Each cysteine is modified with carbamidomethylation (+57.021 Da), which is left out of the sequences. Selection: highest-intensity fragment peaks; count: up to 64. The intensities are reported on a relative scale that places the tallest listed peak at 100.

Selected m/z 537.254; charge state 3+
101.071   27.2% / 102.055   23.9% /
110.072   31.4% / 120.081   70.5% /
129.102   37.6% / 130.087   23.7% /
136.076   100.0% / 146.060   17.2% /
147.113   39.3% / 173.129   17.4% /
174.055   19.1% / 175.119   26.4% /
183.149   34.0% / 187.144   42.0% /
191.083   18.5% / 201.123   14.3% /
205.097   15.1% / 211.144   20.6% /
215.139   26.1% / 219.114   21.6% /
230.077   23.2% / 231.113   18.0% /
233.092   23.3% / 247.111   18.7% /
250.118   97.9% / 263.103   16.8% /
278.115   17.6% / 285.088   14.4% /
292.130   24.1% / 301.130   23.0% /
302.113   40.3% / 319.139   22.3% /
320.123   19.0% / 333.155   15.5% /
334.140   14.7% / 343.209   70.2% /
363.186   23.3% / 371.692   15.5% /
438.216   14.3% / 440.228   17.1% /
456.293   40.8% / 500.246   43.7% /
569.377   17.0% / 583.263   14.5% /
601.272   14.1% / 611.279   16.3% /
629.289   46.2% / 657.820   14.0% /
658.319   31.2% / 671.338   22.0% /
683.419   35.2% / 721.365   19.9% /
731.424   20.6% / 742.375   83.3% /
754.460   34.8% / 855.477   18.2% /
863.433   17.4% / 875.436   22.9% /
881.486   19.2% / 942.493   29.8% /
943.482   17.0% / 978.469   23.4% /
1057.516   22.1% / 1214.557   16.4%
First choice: NYQFDSIIEHSEK (firm)
Calculated mass: 1608.7420 Da | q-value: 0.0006 | Measured neutral mass: 1608.740 Da | Cleavage: one end was not made by the enzyme | Residues the ladder does not order: N1-Y2, Q3-F4, S6-I7, S11-E12
Interpreted peaks: 101.071 is immonium Q; 102.055 is immonium E; 110.072 is immonium H; 120.081 is immonium F; 129.102 is y1-H2O; 130.087 is y1-NH3; 136.076 is immonium Y; 147.113 is y1; 250.118 is a2; 278.115 is b2; 363.186 is y3; 371.692 is y6^2; 500.246 is y4; 611.279 is y5-H2O; 629.289 is y5; 657.820 is y11-H2O^2; 658.319 is y11-NH3^2; 742.375 is y6; 942.493 is y8; 1057.516 is y9

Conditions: The protease used was trypsin. The peptide ions were fragmented by HCD.